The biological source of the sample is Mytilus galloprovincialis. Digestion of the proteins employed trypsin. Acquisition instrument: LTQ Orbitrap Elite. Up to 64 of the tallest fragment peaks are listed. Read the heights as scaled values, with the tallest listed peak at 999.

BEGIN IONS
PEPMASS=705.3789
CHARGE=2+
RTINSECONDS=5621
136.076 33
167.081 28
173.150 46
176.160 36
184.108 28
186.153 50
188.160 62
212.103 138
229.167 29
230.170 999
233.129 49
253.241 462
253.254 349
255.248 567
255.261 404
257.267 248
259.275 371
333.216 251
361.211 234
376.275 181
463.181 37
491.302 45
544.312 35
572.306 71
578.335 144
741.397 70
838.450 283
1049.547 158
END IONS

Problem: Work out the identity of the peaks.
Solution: 136.076 = immonium Y, 230.170 = tag ion, 333.216 = a1, 361.211 = b1, 376.275 = y1, 463.181 = int PYSD, 491.302 = y2, 544.312 = a3, 572.306 = b3, 578.335 = y3, 741.397 = y4, 838.450 = y5, 1049.547 = y7

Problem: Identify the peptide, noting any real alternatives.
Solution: (+229.16)-MPNPYSDK(+229.16) - near certain

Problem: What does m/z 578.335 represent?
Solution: The signal at m/z 578.335 is annotated y3: the last 3 residues (SDK), charge 1+.

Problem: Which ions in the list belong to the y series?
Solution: y1, y2, y3, y4, y5 and y7.

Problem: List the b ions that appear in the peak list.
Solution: b1 and b3.